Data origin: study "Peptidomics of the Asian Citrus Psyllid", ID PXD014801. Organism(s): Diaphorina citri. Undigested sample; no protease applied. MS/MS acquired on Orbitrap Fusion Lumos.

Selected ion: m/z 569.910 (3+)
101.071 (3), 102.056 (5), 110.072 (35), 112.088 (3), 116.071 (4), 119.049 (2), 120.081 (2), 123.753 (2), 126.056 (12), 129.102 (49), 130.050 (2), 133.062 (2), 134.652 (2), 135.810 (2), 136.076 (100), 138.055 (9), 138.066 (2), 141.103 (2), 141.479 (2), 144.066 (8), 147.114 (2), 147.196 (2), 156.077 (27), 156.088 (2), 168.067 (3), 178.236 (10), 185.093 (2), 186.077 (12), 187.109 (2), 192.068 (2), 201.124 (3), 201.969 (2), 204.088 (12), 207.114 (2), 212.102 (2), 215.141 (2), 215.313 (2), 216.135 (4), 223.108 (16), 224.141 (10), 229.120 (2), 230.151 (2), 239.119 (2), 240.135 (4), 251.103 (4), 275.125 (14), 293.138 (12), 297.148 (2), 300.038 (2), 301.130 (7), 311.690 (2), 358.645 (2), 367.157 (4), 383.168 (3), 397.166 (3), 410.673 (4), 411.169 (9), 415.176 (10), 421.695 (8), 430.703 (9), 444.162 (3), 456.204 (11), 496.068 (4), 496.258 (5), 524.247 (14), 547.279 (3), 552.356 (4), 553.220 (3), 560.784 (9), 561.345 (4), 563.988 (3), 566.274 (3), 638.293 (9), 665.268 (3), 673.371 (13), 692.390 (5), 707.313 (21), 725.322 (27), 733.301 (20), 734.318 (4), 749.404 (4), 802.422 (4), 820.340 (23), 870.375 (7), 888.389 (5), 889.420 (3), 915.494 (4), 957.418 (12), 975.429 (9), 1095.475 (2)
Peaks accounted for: 156.077 y(1), 293.138 y(2), 456.204 y(3), 733.301 y(5), 367.157 y(5)^2, 820.340 y(6), 410.673 y(6)^2, 411.169 b(4), 524.247 b(5), 638.293 b(7), 725.322 b(8), 888.389 b(9), 975.429 b(10), 138.066 y(1)-H2O, 275.125 y(2)-H2O, 553.220 y(4)-NH3, 358.645 y(5)-NH3^2, 707.313 b(8)-H2O, 870.375 b(9)-H2O, 957.418 b(10)-H2O, 383.168 a(4), 223.108 int. SY-CO, 251.103 int. SY, 301.130 int. YH, 415.176 int. NYH, 102.056 immonium E, 110.072 immonium H, 136.076 immonium Y
Putative peptide: GSEHLGGSYSYNYHH 99%
Formula: C75H98N22O25
Calculated mass: 1706.7073 Da
Matched intensity: 58%
Observed mass: 1706.708 Da